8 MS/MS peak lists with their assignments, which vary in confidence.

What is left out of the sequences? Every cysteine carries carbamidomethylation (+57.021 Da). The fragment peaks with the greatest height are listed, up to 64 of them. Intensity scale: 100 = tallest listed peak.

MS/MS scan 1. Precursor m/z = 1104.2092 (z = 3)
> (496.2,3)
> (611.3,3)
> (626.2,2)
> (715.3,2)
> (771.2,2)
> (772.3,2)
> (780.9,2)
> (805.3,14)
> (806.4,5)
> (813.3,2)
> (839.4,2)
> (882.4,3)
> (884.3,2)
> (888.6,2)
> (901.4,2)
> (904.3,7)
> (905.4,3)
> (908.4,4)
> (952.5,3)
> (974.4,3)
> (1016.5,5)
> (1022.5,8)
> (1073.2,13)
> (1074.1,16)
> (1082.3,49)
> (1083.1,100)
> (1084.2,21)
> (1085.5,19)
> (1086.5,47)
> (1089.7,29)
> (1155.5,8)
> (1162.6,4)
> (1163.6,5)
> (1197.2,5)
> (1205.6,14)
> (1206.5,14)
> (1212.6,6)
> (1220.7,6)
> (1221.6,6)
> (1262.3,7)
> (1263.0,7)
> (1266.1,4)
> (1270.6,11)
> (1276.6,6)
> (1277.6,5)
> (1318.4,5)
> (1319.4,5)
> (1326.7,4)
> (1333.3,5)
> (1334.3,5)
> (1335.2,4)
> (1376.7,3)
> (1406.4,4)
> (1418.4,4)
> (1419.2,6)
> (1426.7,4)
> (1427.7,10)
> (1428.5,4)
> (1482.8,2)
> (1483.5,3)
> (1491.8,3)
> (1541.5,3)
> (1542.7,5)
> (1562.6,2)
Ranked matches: no reliable match

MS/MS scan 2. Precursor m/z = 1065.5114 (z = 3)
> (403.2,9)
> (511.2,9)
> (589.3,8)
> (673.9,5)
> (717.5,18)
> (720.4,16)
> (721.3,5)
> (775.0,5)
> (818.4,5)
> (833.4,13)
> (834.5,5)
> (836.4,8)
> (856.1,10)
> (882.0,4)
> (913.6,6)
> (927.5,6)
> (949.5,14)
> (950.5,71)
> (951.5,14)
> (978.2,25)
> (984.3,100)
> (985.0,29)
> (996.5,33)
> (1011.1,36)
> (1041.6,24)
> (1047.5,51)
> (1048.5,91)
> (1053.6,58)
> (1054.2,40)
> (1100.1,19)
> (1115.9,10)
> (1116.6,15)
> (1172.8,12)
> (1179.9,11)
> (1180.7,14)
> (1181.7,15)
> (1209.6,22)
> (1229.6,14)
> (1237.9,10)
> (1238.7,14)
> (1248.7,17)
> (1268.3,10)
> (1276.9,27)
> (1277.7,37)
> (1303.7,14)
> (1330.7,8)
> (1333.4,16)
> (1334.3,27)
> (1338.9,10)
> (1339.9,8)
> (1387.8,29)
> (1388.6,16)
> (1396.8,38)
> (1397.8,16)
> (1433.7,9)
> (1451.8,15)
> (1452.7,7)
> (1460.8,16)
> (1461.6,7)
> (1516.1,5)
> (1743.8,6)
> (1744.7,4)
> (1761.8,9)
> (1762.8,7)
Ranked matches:
#1 EDGNILGHKLEYNYN(deam)SHNVYIMADKQK (70%)
#2 EDGNILGHKLEYN(deam)YNSHNVYIMADKQK (25%)
Annotated peaks (first sequence): 403.2 -> y(3), 589.3 -> y(5), 720.4 -> y(6), 833.4 -> y(7), 996.5 -> y(8), 1209.6 -> y(10), 673.9 -> y(11)^2, 1433.7 -> y(12), 717.5 -> y(12)^2, 775.0 -> y(13)^2, 913.6 -> y(15)^2, 1115.9 -> y(18)^2, 1179.9 -> y(19)^2, 1248.7 -> y(20)^2, 1276.9 -> y(21)^2, 927.5 -> y(23)^3, 984.3 -> y(25)^3, 836.4 -> b(8), 1761.8 -> b(15), 1100.1 -> b(19)^2, 1181.7 -> b(20)^2, 1237.9 -> b(21)^2, 1303.7 -> b(22)^2, 1396.8 -> b(24)^2, 1460.8 -> b(25)^2, 1268.3 -> y(21)-H2O^2, 818.4 -> b(8)-H2O, 1743.8 -> b(15)-H2O, 1041.6 -> b(18)-H2O^2, 1172.8 -> b(20)-H2O^2, 1387.8 -> b(24)-H2O^2, 1451.8 -> b(25)-H2O^2, 511.2 -> b(5)-H2O or y(13)-H2O^3, 721.3 -> y(6) isotope, 834.5 -> y(7) isotope, 1762.8 -> b(15) isotope

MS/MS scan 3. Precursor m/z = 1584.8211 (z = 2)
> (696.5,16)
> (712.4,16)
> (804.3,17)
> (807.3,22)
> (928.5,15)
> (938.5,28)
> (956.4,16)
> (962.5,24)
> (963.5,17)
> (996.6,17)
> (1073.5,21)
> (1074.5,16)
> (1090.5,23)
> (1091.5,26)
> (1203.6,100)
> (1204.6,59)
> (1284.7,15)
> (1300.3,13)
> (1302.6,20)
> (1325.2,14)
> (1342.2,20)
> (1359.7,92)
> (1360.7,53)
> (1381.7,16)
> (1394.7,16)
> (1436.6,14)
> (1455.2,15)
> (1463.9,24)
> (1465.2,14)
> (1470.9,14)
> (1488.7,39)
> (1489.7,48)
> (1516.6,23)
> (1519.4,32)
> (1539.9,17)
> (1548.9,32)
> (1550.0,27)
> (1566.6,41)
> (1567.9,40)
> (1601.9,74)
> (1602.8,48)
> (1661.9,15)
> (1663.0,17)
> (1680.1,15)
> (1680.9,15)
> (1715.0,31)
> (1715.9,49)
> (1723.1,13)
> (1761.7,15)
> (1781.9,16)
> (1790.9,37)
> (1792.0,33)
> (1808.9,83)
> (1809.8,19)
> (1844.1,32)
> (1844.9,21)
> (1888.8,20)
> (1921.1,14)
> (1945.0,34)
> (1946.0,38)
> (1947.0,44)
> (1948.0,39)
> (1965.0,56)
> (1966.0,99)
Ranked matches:
#1 ELGSVDEILGPLTEILEGVLQADQ(deam)QLMEK (35%)
#2 ELGSVDEILGPLTEILEGVLQ(deam)ADQQLMEK (25%)
#3 ELGSVDEILGPLTEILEGVLQADQQ(deam)LMEK (25%)
Annotated peaks (first sequence): 963.5 -> y(8), 1091.5 -> y(9), 1360.7 -> y(12), 1489.7 -> y(13), 1602.8 -> y(14), 1715.9 -> y(15), 1946.0 -> y(17), 1284.7 -> y(23)^2, 1342.2 -> y(24)^2, 1463.9 -> y(27)^2, 956.4 -> b(9), 1808.9 -> b(17), 1965.0 -> b(19), 1073.5 -> y(9)-H2O, 712.4 -> b(7)-H2O, 938.5 -> b(9)-H2O, 1661.9 -> b(16)-H2O, 1790.9 -> b(17)-H2O, 928.5 -> a(9), 1663.0 -> b(16)-H2O isotope, 1792.0 -> b(17)-H2O isotope, 1809.8 -> b(17) isotope, 1947.0 -> y(17) isotope

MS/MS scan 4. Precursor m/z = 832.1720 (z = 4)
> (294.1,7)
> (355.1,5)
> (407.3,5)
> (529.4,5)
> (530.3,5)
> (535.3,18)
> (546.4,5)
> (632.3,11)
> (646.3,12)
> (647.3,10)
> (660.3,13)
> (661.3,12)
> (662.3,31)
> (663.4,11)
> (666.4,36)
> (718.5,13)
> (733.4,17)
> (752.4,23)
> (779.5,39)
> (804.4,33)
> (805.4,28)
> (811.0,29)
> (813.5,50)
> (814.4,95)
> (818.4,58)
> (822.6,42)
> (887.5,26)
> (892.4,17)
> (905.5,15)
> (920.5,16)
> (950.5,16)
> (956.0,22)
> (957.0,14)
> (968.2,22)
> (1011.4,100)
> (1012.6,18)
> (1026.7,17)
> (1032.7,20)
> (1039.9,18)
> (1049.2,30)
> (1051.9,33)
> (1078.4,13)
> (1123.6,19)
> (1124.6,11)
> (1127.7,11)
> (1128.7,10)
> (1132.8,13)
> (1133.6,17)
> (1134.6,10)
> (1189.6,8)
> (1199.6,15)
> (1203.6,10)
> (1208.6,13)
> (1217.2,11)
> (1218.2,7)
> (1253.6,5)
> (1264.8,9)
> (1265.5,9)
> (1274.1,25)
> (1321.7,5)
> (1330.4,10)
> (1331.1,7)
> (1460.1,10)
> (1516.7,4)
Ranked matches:
#1 TAFDEAIAELDTLNEDSYK(+4)DSTLIMQLLR(+6) (90%)
Annotated peaks: 294.1 -> y(2), 407.3 -> y(3), 535.3 -> y(4), 666.4 -> y(5), 779.5 -> y(6), 892.4 -> y(7), 646.3 -> y(16)^3, 1189.6 -> y(20)^2, 1051.9 -> y(27)^3, 1123.6 -> b(20)^2, 1274.1 -> b(23)^2, 1331.1 -> b(24)^2, 1460.1 -> b(26)^2, 1516.7 -> b(27)^2, 1208.6 -> b(22)-H2O^2, 1321.7 -> b(24)-H2O^2

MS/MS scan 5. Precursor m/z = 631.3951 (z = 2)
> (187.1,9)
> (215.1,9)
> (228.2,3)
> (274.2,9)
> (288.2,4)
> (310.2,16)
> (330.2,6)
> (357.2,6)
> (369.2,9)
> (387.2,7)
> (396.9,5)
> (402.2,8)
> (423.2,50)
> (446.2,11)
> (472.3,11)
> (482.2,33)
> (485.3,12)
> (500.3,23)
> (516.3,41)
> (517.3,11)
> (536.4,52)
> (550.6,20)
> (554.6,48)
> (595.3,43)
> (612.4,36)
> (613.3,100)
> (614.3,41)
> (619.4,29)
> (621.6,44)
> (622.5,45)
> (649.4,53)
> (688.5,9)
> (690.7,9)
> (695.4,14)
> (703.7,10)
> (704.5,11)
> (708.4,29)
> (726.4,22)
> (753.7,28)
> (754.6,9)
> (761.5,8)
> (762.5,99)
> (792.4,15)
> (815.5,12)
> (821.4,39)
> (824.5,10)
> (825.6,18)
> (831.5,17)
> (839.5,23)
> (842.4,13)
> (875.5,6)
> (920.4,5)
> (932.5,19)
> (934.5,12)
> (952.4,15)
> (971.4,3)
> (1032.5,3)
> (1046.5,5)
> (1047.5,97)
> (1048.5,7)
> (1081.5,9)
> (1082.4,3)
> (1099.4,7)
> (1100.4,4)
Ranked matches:
#1 TIDGILLLIER(+6) (99%)
Annotated peaks: 310.2 -> y(2), 423.2 -> y(3), 536.4 -> y(4), 649.4 -> y(5), 762.5 -> y(6), 875.5 -> y(7), 932.5 -> y(8), 1047.5 -> y(9), 215.1 -> b(2), 330.2 -> b(3), 387.2 -> b(4), 500.3 -> b(5), 613.3 -> b(6), 726.4 -> b(7), 839.5 -> b(8), 952.4 -> b(9), 1081.5 -> b(10), 369.2 -> b(4)-H2O, 482.2 -> b(5)-H2O, 595.3 -> b(6)-H2O, 708.4 -> b(7)-H2O, 821.4 -> b(8)-H2O, 934.5 -> b(9)-H2O, 187.1 -> a(2), 472.3 -> a(5), 622.5 -> p-H2O^2, 614.3 -> b(6) isotope, 1048.5 -> y(9) isotope, 1082.4 -> b(10) isotope

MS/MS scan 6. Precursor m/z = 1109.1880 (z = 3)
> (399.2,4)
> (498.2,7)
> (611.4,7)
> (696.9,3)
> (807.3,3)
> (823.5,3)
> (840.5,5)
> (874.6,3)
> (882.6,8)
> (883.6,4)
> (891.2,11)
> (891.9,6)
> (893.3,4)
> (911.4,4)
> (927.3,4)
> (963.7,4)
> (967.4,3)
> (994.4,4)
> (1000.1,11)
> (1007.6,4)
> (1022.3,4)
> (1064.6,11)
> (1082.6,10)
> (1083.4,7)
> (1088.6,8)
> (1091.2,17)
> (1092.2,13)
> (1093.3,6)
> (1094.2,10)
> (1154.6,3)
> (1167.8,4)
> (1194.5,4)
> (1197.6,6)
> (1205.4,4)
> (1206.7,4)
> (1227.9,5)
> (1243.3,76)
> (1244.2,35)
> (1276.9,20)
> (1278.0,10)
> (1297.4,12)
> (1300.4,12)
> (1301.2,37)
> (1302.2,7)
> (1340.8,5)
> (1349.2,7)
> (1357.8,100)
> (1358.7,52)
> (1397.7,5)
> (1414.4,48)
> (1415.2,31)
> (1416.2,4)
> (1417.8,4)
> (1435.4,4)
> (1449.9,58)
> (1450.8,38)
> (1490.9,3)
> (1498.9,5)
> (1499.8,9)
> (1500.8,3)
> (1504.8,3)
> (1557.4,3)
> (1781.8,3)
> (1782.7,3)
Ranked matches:
#1 VDIVAINDPFIDLN(deam)YMVYM(ox)FQYDSTHGK (40%)
#2 VDIVAINDPFIDLNYMVYM(ox)FQYDSTHGK selected as M+1 (25%)
#3 VDIVAINDPFIDLN(deam)YM(ox)VYMFQYDSTHGK (15%)
Annotated peaks (first sequence): 807.3 -> y(7), 1082.6 -> y(9), 696.9 -> y(11)^2, 893.3 -> y(14)^2, 1007.6 -> y(16)^2, 1243.3 -> y(20)^2, 1301.2 -> y(21)^2, 1357.8 -> y(22)^2, 1414.4 -> y(23)^2, 1449.9 -> y(24)^2, 1499.8 -> y(25)^2, 1000.1 -> y(25)^3, 498.2 -> b(5), 611.4 -> b(6), 840.5 -> b(8), 1197.6 -> b(11), 1064.6 -> y(9)-H2O, 1349.2 -> y(22)-H2O^2, 1397.7 -> a(13), 1083.4 -> y(9) isotope

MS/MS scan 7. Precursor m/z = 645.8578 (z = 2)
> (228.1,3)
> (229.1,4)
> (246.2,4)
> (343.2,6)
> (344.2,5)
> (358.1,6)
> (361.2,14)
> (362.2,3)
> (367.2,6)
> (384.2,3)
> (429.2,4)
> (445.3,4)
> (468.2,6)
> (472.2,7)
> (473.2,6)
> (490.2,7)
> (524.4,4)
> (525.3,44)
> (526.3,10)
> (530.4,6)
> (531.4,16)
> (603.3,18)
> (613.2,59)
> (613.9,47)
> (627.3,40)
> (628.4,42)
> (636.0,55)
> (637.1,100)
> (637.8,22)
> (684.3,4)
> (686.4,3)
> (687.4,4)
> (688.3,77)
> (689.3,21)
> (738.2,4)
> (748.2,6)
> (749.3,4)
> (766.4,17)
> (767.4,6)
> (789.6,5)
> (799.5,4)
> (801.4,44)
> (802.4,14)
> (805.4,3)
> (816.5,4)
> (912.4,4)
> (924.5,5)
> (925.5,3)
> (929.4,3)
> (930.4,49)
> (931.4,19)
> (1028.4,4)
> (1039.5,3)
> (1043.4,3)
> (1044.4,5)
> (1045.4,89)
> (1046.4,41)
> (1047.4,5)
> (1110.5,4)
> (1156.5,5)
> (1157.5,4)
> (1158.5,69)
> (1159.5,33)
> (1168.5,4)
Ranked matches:
#1 K(+4)LDELYGTWR(+6) (99%)
Annotated peaks: 367.2 -> y(2), 468.2 -> y(3), 525.3 -> y(4), 688.3 -> y(5), 801.4 -> y(6), 930.4 -> y(7), 1045.4 -> y(8), 1158.5 -> y(9), 246.2 -> b(2), 361.2 -> b(3), 490.2 -> b(4), 603.3 -> b(5), 766.4 -> b(6), 924.5 -> b(8), 1110.5 -> b(9), 912.4 -> y(7)-H2O, 1028.4 -> y(8)-NH3, 228.1 -> b(2)-H2O, 229.1 -> b(2)-NH3, 343.2 -> b(3)-H2O, 472.2 -> b(4)-H2O, 805.4 -> b(7)-H2O, 637.1 -> p-H2O^2, 362.2 -> b(3) isotope, 526.3 -> y(4) isotope, 689.3 -> y(5) isotope, 767.4 -> b(6) isotope, 802.4 -> y(6) isotope, 925.5 -> b(8) isotope, 931.4 -> y(7) isotope, 1046.4 -> y(8) isotope, 1159.5 -> y(9) isotope

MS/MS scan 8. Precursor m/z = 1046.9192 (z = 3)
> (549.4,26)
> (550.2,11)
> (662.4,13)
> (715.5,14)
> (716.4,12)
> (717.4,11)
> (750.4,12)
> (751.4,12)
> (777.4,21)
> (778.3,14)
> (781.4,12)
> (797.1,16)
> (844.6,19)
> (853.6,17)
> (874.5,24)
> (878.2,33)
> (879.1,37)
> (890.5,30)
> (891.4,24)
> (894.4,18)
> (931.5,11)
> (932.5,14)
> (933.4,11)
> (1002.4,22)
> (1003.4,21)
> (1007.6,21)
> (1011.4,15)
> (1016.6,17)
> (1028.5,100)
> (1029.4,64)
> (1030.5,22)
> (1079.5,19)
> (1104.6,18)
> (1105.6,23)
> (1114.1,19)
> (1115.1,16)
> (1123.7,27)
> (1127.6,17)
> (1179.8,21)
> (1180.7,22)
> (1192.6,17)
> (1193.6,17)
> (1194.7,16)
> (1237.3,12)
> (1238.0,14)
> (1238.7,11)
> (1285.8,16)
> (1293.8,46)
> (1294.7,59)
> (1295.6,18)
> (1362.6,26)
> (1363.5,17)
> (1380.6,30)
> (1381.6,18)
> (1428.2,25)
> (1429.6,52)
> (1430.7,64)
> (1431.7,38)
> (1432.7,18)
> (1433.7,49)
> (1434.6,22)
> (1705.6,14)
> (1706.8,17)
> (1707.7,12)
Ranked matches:
#1 GISHELISLEITSPEVPDLTIIDLPGITR(+10) (90%)
Annotated peaks: 781.4 -> y(7), 894.4 -> y(8), 1007.6 -> y(9), 1433.7 -> y(13), 750.4 -> b(7), 1079.5 -> b(10), 1192.6 -> b(11), 1380.6 -> b(13), 1705.6 -> b(16), 853.6 -> b(16)^2, 1179.8 -> b(22)^2, 1237.3 -> b(23)^2, 932.5 -> b(9)-H2O, 1362.6 -> b(13)-H2O, 844.6 -> b(16)-H2O^2, 1114.1 -> b(21)-H2O^2, 1293.8 -> b(24)^2 or b(12), 1363.5 -> b(13)-H2O isotope, 1381.6 -> b(13) isotope, 1434.6 -> y(13) isotope, 1706.8 -> b(16) isotope

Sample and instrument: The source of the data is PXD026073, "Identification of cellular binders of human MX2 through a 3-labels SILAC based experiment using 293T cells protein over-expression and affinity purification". Sample organism: Homo sapiens. The peptides result from digestion with trypsin. The mass spectrometer was LTQ Orbitrap Velos. The fragment scans are low resolution (about ±0.5 m/z).